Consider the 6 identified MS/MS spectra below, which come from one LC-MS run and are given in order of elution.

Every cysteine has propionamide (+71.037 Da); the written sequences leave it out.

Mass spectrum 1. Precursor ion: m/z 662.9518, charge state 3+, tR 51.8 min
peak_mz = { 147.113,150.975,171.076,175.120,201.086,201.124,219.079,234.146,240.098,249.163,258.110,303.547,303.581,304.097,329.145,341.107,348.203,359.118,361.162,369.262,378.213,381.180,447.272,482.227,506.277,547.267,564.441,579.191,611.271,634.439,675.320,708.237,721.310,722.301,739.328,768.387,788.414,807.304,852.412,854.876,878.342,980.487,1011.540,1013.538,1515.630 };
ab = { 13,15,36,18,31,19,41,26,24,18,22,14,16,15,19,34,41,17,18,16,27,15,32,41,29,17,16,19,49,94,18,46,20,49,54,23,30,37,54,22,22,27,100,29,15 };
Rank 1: DMGM[Oxidation]QEVAEQLQETM[Oxidation]SK [fairly confident]; or DM[Oxidation]GMQEVAEQLQETM[Oxidation]SK [doubtful]
Peaks accounted for under the best match: 147.113 is y1, 201.086 is internal AE, 219.079 is a2, 234.146 is y2, 240.098 is internal QE-H2O, 258.110 is internal QE, 304.097 is b3, 329.145 is internal AEQ, 361.162 is y6-H2O^2+, 381.180 is y3, 482.227 is y4, 579.191 is b5, 611.271 is y5, 708.237 is b6, 721.310 is y6-H2O, 722.301 is y6-NH3, 739.328 is y6, 788.414 is y7-CH4SO, 807.304 is b7, 852.412 is y7, 878.342 is b8, 980.487 is y8

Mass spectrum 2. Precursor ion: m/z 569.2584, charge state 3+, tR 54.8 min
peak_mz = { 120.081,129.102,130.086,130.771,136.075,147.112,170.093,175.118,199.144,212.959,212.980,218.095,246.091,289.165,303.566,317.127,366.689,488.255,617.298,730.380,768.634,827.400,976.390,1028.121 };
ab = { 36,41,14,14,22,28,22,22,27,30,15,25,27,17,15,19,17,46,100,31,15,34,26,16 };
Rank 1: NMALDMGNEIEAQNR [confident]
Peaks accounted for: 175.118 is y1, 218.095 is a2, 246.091 is b2, 289.165 is y2, 317.127 is b3, 488.255 is y4, 617.298 is y5, 730.380 is y6, 976.390 is b9

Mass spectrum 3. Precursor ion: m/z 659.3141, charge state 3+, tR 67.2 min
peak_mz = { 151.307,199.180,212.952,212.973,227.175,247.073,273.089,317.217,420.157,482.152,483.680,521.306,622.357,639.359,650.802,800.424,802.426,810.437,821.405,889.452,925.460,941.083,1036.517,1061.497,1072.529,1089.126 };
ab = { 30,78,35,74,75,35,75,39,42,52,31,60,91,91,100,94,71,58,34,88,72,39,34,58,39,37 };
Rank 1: LLAEM[Oxidation]DSQFDSTTGFLGK [fairly confident]
Peaks accounted for: 199.180 is a2, 227.175 is b2, 317.217 is y3, 521.306 is y5, 622.357 is y6, 810.437 is y8, 925.460 is y9, 1072.529 is y10

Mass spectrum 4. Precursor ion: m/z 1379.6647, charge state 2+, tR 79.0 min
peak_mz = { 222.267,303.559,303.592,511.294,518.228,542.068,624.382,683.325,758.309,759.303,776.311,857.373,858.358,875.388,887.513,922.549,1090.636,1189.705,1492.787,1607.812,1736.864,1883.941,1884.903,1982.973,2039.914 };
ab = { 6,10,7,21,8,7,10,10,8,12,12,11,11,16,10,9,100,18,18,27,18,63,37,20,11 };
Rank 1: GSNTCELVFEDCEVPAANILGHLGK [fairly confident]
Peaks accounted for: 511.294 is y5, 518.228 is internal TCEL, 624.382 is y6, 758.309 is b7-H2O, 759.303 is b7-NH3, 776.311 is b7, 857.373 is b8-H2O, 858.358 is b8-NH3, 875.388 is b8, 922.549 is y9, 1090.636 is y11, 1189.705 is y12, 1492.787 is y14, 1607.812 is y15, 1736.864 is y16, 1883.941 is y17, 1982.973 is y18

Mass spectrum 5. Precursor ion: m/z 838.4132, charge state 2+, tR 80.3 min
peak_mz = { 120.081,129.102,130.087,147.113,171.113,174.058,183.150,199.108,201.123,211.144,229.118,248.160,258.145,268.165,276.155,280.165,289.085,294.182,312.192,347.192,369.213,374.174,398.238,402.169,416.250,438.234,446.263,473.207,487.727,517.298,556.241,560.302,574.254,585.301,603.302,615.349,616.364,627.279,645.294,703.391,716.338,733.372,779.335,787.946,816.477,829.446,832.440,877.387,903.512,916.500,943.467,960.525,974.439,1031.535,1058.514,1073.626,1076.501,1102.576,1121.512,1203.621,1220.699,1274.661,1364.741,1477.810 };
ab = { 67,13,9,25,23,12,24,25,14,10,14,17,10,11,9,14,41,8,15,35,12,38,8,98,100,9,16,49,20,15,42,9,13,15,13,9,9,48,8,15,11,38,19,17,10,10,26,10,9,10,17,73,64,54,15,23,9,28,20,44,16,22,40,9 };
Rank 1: [Acetyl]-MDLATAAQVSEAVAEK [confident]
Peaks accounted for: 129.102 is y1-H2O, 130.087 is y1-NH3, 147.113 is y1, 171.113 is internal AV, 174.058 is b1, 201.123 is internal DL-CO, 229.118 is internal DL, 258.145 is y2-H2O, 276.155 is y2, 289.085 is b2, 347.192 is y3, 374.174 is a3, 402.169 is b3, 446.263 is y4, 473.207 is b4, 517.298 is y5, 556.241 is b5-H2O, 574.254 is b5, 627.279 is b6-H2O, 645.294 is b6, 733.372 is y7, 832.440 is y8, 1031.535 is y10, 1102.576 is y11, 1203.621 is y12, 1274.661 is y13
Apparently also in the isolation window: TPIGSFLGSLSSLPATK, 2+, precursor 838.47. Ions: 199.108 is b2, 248.160 is y2, 312.192 is b3, 369.213 is b4, 416.250 is y4, 616.364 is y6, 816.477 is y8, 903.512 is y9, 1073.626 is y11, 1364.741 is y14

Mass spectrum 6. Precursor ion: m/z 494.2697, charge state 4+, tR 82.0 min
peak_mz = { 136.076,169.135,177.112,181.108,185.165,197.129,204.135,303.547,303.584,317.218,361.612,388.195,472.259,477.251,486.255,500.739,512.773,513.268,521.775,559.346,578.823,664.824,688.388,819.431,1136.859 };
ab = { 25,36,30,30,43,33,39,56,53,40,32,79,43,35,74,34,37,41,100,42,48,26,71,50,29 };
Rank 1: HSAQIHTPVAIMELEIGK [fairly confident]
Peaks accounted for: 169.135 is internal PV-CO, 197.129 is internal PV, 204.135 is y2, 317.218 is y3, 388.195 is b7^2+, 477.251 is b9-H2O^2+, 486.255 is b9^2+, 512.773 is b10-H2O^2+, 513.268 is b10-NH3^2+, 521.775 is b10^2+, 559.346 is y5, 688.388 is y6, 819.431 is y7

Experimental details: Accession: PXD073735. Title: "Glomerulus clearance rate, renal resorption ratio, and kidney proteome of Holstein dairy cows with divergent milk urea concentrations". The analysed material came from Bos taurus. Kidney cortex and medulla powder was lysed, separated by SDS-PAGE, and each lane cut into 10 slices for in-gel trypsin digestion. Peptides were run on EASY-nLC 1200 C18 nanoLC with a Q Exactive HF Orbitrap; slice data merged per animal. Conditions of this sample: strain: German Holstein; material: kidney cortex and medulla; medium: total mixed ration, 15% crude protein. The proteins had been digested by trypsin. Spectra were acquired on Q Exactive HF.